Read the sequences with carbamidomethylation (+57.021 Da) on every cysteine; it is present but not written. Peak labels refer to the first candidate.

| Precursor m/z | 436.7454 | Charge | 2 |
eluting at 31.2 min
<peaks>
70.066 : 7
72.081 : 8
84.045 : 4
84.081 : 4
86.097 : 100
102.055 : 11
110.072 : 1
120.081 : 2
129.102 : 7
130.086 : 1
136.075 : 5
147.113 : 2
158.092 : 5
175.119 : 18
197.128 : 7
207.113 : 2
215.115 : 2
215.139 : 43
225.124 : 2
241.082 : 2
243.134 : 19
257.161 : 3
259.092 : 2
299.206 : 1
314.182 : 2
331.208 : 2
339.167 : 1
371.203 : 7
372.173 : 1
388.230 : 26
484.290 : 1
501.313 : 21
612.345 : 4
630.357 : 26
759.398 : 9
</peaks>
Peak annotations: y1 (175.119) | y3 (331.208) | y4 (388.230) | y5 (501.313) | y6 (630.357) | y7 (759.398) | b2 (243.134) | b3 (372.173) | y1-NH3 (158.092) | y2-NH3 (257.161) | y3-NH3 (314.182) | y4-NH3 (371.203) | y5-NH3 (484.290) | y6-H2O (612.345) | b2-H2O (225.124) | a2 (215.139) | internal EE-H2O (241.082) | internal EE (259.092) | imm V (72.081) | imm E-H2O (84.045) | imm L/I (86.097) | imm E (102.055)
Peptide matches: {"LEELGGVR": "secure"}
Modifications: none; Calculated monoisotopic mass: 871.4763 Da; Error: -0.1 ppm; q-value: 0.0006; Observed mass: 871.476 Da; Order taken from the database: G6-V7

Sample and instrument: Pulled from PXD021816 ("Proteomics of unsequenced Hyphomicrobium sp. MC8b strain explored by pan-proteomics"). organism=Hyphomicrobium sp. MC8b. Sample details: strain: MC8b; material: cells; medium: mineral minimal medium; time: exponential phase; genome: PRJEB40967. The protein sample was treated with trypsin for digestion. Instrument = Q Exactive HF.